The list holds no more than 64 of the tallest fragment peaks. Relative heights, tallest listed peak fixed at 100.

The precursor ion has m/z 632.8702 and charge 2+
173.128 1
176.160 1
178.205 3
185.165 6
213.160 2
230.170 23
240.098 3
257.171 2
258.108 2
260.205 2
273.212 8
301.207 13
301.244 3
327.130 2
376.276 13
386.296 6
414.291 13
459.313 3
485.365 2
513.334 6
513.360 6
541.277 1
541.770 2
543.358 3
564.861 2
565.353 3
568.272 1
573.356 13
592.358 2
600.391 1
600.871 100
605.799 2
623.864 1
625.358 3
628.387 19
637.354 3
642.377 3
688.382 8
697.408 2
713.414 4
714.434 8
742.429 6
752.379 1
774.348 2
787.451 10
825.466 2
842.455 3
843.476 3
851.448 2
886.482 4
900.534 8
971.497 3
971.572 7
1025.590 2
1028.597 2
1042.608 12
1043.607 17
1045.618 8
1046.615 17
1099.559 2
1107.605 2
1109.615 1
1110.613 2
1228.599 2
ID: [TMT6plex]-AIVDNM[Oxidation]K[TMT6plex]
Est. probability: 0.99
Elemental formula: C49[13C]8H99N11[15N]2O16S
Monoisotopic mass: 1263.7263 Da
Share of listed intensity explained: 64%
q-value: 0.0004
Protein match: Tyrosine aminotransferase (Tat, Q8QZR1)
Location: 58-64
Organism: Mus musculus
Measured neutral mass: 1263.726 Da
Residues whose order the peaks leave open: none
Fragment assignments:
173.128 1 ?
176.160 1 ?
178.205 3 ?
185.165 6 ?
213.160 2 ?
230.170 23 tag ion
240.098 3 ?
257.171 2 ?
258.108 2 ?
260.205 2 ?
273.212 8 a1
301.207 13 b1
301.244 3 ?
327.130 2 ?
376.276 13 y1
386.296 6 a2
414.291 13 b2
459.313 3 y2-CH4SO
485.365 2 a3
513.334 6 ?
513.360 6 b3
541.277 1 ?
541.770 2 ?
543.358 3 ?
564.861 2 ?
565.353 3 ?
568.272 1 ?
573.356 13 y3-CH4SO
592.358 2 ?
600.391 1 a4
600.871 100 parent-CH4SO 2+
605.799 2 ?
623.864 1 parent-H2O 2+
625.358 3 ?
628.387 19 b4
637.354 3 y3
642.377 3 ?
688.382 8 y4-CH4SO
697.408 2 ?
713.414 4 ?
714.434 8 a5
742.429 6 b5
752.379 1 y4
774.348 2 ?
787.451 10 y5-CH4SO
825.466 2 b6-CH4SO
842.455 3 ?
843.476 3 ?
851.448 2 y5
886.482 4 ?
900.534 8 y6-CH4SO
971.497 3 ?
971.572 7 ?
1025.590 2 ?
1028.597 2 ?
1042.608 12 ?
1043.607 17 ?
1045.618 8 ?
1046.615 17 ?
1099.559 2 ?
1107.605 2 ?
1109.615 1 ?
1110.613 2 ?
1228.599 2 ?

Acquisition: Material from Mus musculus was analysed. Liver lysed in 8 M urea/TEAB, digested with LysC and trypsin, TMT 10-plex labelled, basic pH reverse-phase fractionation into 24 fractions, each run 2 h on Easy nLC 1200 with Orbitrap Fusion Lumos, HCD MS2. Sample conditions: run type: fraction series; material: liver; genotype: Hlcs floxed; time: 24 h fasted; tmt mix: eGFP-injected control and iCre-injected Hlcs liver knockout; fraction: 3. Proteolysis was carried out with trypsin. Setup: Orbitrap Fusion Lumos, HCD.